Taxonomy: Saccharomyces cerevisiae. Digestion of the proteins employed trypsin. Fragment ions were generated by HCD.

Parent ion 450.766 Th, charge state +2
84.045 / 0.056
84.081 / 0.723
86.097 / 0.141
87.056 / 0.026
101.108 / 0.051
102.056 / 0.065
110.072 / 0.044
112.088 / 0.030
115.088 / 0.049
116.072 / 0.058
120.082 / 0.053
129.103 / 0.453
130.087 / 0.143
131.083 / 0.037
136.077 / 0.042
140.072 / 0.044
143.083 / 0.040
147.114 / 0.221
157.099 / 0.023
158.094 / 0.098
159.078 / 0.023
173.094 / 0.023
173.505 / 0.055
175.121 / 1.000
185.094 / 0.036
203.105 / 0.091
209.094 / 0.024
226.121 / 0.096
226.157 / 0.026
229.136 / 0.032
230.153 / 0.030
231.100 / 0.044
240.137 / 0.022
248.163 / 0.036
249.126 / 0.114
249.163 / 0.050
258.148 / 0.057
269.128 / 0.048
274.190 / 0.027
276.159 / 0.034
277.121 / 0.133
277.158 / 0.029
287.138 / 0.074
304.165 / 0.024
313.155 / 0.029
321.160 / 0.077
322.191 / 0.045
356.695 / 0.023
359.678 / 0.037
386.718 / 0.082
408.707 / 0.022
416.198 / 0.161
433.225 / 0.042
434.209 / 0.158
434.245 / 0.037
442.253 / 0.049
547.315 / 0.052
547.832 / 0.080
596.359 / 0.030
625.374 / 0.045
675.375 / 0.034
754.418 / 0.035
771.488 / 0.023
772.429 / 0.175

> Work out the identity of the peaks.
147.114	y1+
276.159	y2+
547.315	y5+
675.375	y6+
772.429	y7+
386.718	y7++
226.157	b2+
625.374	b6+
754.418	b7+
129.103	y1-H2O+
130.087	y1-NH3+
258.148	y2-H2O+
101.108	a1+
442.253	parent-NH3++
84.045	immonium E-H2O
84.081	immonium K-NH3
86.097	immonium L/I
102.056	immonium E

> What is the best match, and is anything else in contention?
KPQSLAEK
Confidence: secure, 99%